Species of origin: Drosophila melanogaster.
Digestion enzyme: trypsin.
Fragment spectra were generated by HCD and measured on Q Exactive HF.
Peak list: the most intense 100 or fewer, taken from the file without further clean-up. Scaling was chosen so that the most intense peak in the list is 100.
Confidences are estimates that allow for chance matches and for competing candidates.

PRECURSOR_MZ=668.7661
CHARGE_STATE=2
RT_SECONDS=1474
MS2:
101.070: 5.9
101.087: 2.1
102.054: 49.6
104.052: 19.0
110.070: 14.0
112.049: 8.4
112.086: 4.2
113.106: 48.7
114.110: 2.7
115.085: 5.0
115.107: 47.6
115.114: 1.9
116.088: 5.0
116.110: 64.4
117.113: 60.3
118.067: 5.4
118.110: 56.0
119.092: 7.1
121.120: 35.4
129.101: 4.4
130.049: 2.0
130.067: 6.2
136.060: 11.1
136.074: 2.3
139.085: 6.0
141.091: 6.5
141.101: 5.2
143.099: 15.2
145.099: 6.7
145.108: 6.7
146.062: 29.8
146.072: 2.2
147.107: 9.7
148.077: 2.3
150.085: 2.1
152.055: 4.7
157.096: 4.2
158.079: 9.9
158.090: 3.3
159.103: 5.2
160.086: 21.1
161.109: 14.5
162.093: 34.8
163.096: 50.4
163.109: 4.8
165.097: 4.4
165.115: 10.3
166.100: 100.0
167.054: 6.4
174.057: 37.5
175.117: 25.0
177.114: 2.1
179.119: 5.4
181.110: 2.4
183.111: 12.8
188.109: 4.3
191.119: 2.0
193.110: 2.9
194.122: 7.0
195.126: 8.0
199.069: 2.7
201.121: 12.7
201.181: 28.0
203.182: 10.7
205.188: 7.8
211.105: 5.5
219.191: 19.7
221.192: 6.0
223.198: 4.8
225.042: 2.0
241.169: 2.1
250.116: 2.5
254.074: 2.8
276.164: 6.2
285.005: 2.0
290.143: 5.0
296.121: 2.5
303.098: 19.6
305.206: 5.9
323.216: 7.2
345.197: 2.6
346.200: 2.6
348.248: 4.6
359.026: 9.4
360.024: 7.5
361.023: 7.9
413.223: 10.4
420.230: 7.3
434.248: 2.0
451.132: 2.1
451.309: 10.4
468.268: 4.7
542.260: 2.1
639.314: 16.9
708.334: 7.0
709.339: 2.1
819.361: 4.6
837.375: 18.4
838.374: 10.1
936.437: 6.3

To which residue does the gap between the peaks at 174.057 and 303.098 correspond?
The gap equals 129.041 and corresponds to glutamate (E), which has a residue mass of 129.043.

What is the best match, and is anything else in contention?
- [Acetyl]-MEVES[Phospho]PEHTR | secure, 99%

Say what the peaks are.
y1 +R	175.117
y2 +T	276.164
y3 +H	413.223
y4 +E	542.260
y5 +P	639.314
b1 +[Acetyl]-M	174.057
b2 +E	303.098
y1-17	158.090
y6-98	708.334
y7-98	837.375
y8-98	936.437
a1	146.062
imm E	102.054
imm M	104.052
imm H	110.070
imm R-17	112.086
tag reporter	113.106
tag reporter	114.110
tag reporter	115.107
tag reporter	115.114
tag reporter	116.110
tag reporter	117.113
tag reporter	118.110
tag reporter	121.120
y6-98 13C	709.339
y7-98 13C	838.374